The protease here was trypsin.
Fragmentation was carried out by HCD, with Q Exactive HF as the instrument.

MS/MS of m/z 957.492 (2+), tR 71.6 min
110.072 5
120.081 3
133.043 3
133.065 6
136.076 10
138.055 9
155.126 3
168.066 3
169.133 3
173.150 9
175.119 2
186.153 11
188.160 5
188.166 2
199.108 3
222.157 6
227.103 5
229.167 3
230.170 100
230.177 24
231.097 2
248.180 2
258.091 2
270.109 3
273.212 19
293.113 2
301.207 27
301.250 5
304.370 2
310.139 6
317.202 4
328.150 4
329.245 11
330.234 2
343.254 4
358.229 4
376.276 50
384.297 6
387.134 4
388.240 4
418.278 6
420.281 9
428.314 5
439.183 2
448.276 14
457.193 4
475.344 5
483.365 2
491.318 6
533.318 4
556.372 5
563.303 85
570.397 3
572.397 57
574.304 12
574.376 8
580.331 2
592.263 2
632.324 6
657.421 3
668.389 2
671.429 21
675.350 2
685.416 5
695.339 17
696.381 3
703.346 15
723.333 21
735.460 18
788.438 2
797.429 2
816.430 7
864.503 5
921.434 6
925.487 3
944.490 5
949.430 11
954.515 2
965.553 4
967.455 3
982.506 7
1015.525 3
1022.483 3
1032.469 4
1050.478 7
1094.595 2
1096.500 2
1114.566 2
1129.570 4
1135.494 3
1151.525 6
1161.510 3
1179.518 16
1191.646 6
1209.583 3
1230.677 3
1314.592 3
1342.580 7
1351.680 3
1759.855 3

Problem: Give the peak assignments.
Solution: y1 +K[+229.1629] = 376.276 | y2 +V = 475.344 | y3 +P = 572.397 | y4 +Y = 735.460 | y5 +E = 864.503 | y6 +T = 965.553 | y7 +E = 1094.595 | y8 +P = 1191.646 | y9 +C[+57.0215] = 1351.680 | b1 +[+229.1629]-A = 301.207 | b2 +F = 448.276 | b3 +D = 563.303 | b4 +C[+57.0215] = 723.333 | b6 +PE = 949.430 | b7 +T = 1050.478 | b8 +E = 1179.518 | b9 +Y = 1342.580 | b7-18 = 1032.469 | b8-18 = 1161.510 | a1 = 273.212 | a2 = 420.281 | a4 = 695.339 | a6 = 921.434 | a7 = 1022.483 | a8 = 1151.525 | a9 = 1314.592 | internal-PE-28 = 199.108 | internal-PE = 227.103 | internal-ET = 231.097 | internal-C[+57.0215]P = 258.091 | internal-EY = 293.113 | internal-PET-18 = 310.139 | internal-PET = 328.150 | internal-C[+57.0215]PE = 387.134 | internal-PETE = 457.193 | imm F = 120.081 | imm C(cam) = 133.043 | imm Y = 136.076 | tag ion = 230.170

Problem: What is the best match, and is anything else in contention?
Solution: {"[+229.1629]-AFDC[+57.0215]PETEYPVK[+229.1629]": 0.99}